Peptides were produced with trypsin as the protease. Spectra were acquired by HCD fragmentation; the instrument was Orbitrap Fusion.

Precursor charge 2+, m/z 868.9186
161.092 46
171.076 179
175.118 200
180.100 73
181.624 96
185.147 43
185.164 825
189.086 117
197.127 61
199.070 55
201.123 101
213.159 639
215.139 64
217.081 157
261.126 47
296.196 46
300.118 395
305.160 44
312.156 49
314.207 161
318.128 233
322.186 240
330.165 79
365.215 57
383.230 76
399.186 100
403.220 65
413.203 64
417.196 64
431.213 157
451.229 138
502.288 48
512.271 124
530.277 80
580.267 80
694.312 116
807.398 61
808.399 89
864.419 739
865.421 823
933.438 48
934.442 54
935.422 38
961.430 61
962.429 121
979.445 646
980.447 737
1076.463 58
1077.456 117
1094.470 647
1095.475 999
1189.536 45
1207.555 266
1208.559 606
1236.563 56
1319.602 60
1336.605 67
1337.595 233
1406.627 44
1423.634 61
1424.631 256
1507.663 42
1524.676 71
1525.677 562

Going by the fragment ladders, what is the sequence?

The 2+ precursor ion, m/z 868.9186, has neutral mass 1735.823 Da.

y ions, from the C-terminus, starting at water plus a proton (19.018):
y1 175.118: +156.100 = R
y2 322.186: +147.068 = F
y3 451.229: +129.043 = E
y4 580.267: +129.038 = E
y5 694.312: +114.045 = N
y6 807.398: +113.086 = L/I
y7 864.419: +57.021 = G
y8 979.445: +115.026 = maybe D
y9 1094.470: +115.025 = D
y10 1207.555: +113.085 = L/I
y11 1336.605: +129.050 = E
y12 1423.634: +87.029 = S
y13 1524.676: +101.042 = T
MH+ - last y ion: 212.15 = a gap that fits L/I + V (order open)

Reading from the N-terminal end, the b series starts at a proton (1.007):
b2 213.159: +212.152 = a gap that fits L/I + V (order open)
b3 314.207: +101.048 = T
b5 530.277: +216.070 = a gap that fits D + T, or E + S (order open)

So far the sequence reads [212.152]TSELD[115.026]GLNEEFR, with masses in place of the unread parts. Any L could be I.

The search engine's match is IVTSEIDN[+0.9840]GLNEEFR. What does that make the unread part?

212.152 Da is IV, whose residues add up to 212.152.
115.026 Da is N[+0.9840], whose residues add up to 115.027.
Its calculated mass is 1735.826 Da, and the precursor gives 1735.823.

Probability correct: 0.99
Peak assignments:
| m/z | ion |
|---|---|
| 185.16 | a2 |
| 864.42 | y7 |
| 980.45 | y8 iso1 |
| 1094.47 | y9 |
| 979.45 | y8 |
| 213.16 | b2 |
| 300.12 | internal TSE-H2O |
| 1207.56 | y10 |
| 322.19 | y2 |
| 318.13 | internal TSE |
| 175.12 | y1 |
| 171.08 | internal TS-H2O |
| 314.21 | b3 |
| 217.08 | internal SE |
| 431.21 | internal TSEI |
| 451.23 | y3 |
| 512.27 | b5-H2O |
| 189.09 | internal TS |
| 694.31 | y5 |
| 201.12 | internal VT |
| 530.28 | b5 |
| 580.27 | y4 |
| 330.17 | internal SEI |
| 383.23 | b4-H2O |
| 1524.68 | y13 |
| 1336.61 | y11 |
| 417.20 | internal VTSE |
| 961.43 | y8-H2O |
| 1423.63 | y12 |
| 807.40 | y6 |
| 1076.46 | y9-H2O |
| 199.07 | internal SE-H2O |
| 312.16 | internal SEI-H2O |
| 502.29 | a5 |
| 296.20 | b3-H2O |
| 161.09 | internal TS-CO |
| 1189.54 | y10-H2O |
| 305.16 | y2-NH3 |